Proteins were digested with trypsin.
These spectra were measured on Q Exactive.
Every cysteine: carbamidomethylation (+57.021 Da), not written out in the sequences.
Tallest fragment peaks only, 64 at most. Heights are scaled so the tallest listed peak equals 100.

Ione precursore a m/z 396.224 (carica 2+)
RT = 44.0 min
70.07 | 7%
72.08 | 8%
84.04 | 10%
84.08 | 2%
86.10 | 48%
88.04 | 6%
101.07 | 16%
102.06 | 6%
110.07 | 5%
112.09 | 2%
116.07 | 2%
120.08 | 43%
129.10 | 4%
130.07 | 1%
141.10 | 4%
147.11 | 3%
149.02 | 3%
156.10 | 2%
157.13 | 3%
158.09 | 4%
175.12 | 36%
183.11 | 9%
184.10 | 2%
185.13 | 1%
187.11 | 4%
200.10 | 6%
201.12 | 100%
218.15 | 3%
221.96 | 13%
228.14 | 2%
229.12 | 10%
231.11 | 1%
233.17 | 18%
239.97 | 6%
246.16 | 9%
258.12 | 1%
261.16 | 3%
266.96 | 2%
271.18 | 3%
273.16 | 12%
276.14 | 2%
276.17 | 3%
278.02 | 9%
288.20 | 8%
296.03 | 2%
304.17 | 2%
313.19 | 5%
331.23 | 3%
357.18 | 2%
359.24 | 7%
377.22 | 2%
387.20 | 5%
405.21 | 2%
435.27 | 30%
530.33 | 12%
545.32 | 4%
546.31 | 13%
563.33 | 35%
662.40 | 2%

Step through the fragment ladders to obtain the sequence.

The precursor at m/z 396.224, charge 2+, has a neutral mass of 790.433 Da.

The y ions, taken from the C-terminus, build up from water plus a proton (19.018):
y1 175.12: +156.10 = R
y2 288.20: +113.08 = L/I
y3 359.24: +71.04 = A
y5 563.33: +204.09 = a gap that fits F + G (order open)
y6 662.40: +99.07 = V
What remains between the final y ion and the whole peptide (MH+)? 129.04 = E

Together the steps give EV[204.09 Da]ALR, with each open stretch written as its mass. Mass does not tell L from I, so L stands for either.

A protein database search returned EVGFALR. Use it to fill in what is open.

GF accounts for the 204.09 gap (calc. 204.090).
Total: 790.434 Da calculated, 790.433 Da from the precursor.

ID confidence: 0.98
What each peak is: imm(V) (72.08); imm(E-18) (84.04); imm(L/I) (86.10); a1 (102.06); imm(R-17) (112.09); imm(F) (120.08); int(AL-28) (157.13); y1-17 (158.09); y1 (175.12); int(AL) (185.13); a2 (201.12); b2 (229.12); y2-17 (271.18); int(GFA) (276.14); y2 (288.20); int(VGF) (304.17); y3 (359.24); y5-17 (546.31); y5 (563.33); y6 (662.40)